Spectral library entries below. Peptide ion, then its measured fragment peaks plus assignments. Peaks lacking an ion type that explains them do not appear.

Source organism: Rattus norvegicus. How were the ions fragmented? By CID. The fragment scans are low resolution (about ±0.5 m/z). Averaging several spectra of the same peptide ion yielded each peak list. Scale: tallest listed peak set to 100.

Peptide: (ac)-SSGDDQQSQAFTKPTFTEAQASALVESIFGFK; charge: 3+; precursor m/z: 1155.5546
m/z 498.30; relInt 25; id y4
m/z 611.40; relInt 21; id y5
m/z 698.40; relInt 92; id y6
m/z 699.40; relInt 28; id y6 M+1
m/z 760.50; relInt 21; id b14^2+
m/z 827.40; relInt 66; id y7
m/z 828.40; relInt 28; id y7 M+1
m/z 926.40; relInt 65; id y8
m/z 927.50; relInt 26; id y8 M+1
m/z 1022.30; relInt 40; id y19^2+
m/z 1039.50; relInt 47; id y9
m/z 1040.50; relInt 24; id y9 M+1
m/z 1046.30; relInt 43; id b10
m/z 1047.40; relInt 21; id b10 M+1
m/z 1086.10; relInt 22; id y20^2+
m/z 1110.50; relInt 27; id y10
m/z 1111.50; relInt 20; id y10 M+1
m/z 1125.60; relInt 27; id b21-18^2+
m/z 1134.40; relInt 100; id b21^2+
m/z 1193.30; relInt 24; id b11
m/z 1197.60; relInt 41; id y11
m/z 1198.50; relInt 20; id y11 M+1
m/z 1204.70; relInt 62; id b23-18^2+
m/z 1268.60; relInt 19; id y12
m/z 1269.90; relInt 75; id b24^2+
m/z 1319.40; relInt 97; id b25^2+
m/z 1375.30; relInt 20; id b26-18^2+
m/z 1384.30; relInt 58; id b26^2+
m/z 1418.80; relInt 18; id b27-18^2+
m/z 1428.10; relInt 26; id b27^2+
m/z 1586.50; relInt 22; id b30^2+
m/z 1659.90; relInt 52; id b31^2+
m/z 1767.60; relInt 19; id b16
ID confidence: 99%

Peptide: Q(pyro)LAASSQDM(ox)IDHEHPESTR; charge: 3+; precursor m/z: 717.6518
m/z 296.10; relInt 8; id b3
m/z 363.20; relInt 3; id y3
m/z 367.10; relInt 7; id b4
m/z 454.20; relInt 6; id b5
m/z 496.90; relInt 11; id y8^2+
m/z 554.50; relInt 9; id y9^2+
m/z 566.90; relInt 12; id y14^3+
m/z 589.40; relInt 28; id y5
m/z 590.30; relInt 12; id y5 M+1
m/z 596.00; relInt 43; id y15^3+
m/z 619.60; relInt 32; id y16^3+
m/z 643.30; relInt 34; id y17^3+
m/z 684.30; relInt 19; id y11^2+
m/z 742.10; relInt 22; id y12^2+
m/z 782.10; relInt 13; id b14^2+
m/z 806.00; relInt 11; id y13^2+
m/z 849.60; relInt 74; id y14^2+
m/z 893.10; relInt 100; id y15^2+
m/z 928.60; relInt 11; id y16^2+
m/z 992.40; relInt 4; id y8
ID confidence: 99%

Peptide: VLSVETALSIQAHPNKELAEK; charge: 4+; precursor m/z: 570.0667
m/z 213.10; relInt 4; id b2
m/z 633.10; relInt 6; id y11^2+
m/z 682.30; relInt 3; id b7-18
m/z 683.30; relInt 9; id y19-18^3+ or b7-17
m/z 689.40; relInt 100; id y12^2+
m/z 733.10; relInt 13; id y13^2+
m/z 780.60; relInt 14; id y14-18^2+ or b15^2+
m/z 789.70; relInt 6; id y14^2+
m/z 875.70; relInt 3; id y16^2+
m/z 939.90; relInt 3; id y17^2+
ID confidence: 99%

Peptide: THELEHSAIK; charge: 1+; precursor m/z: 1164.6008
m/z 555.40; relInt 9; id y5
m/z 556.40; relInt 1; id y5 M+1
m/z 729.40; relInt 4; id b6-18
m/z 747.40; relInt 14; id b6
m/z 748.50; relInt 3; id b6 M+1
m/z 834.40; relInt 13; id b7
m/z 835.50; relInt 3; id b7 M+1
m/z 887.40; relInt 20; id b8-18
m/z 888.40; relInt 4; id b8-18 M+1
m/z 905.40; relInt 31; id b8
m/z 906.40; relInt 6; id b8 M+1
m/z 1000.50; relInt 18; id b9-18
m/z 1001.50; relInt 4; id b9-18 M+1
m/z 1018.50; relInt 100; id b9
m/z 1019.50; relInt 24; id b9 M+1
m/z 1146.50; relInt 53; id prec-18
ID confidence: 99%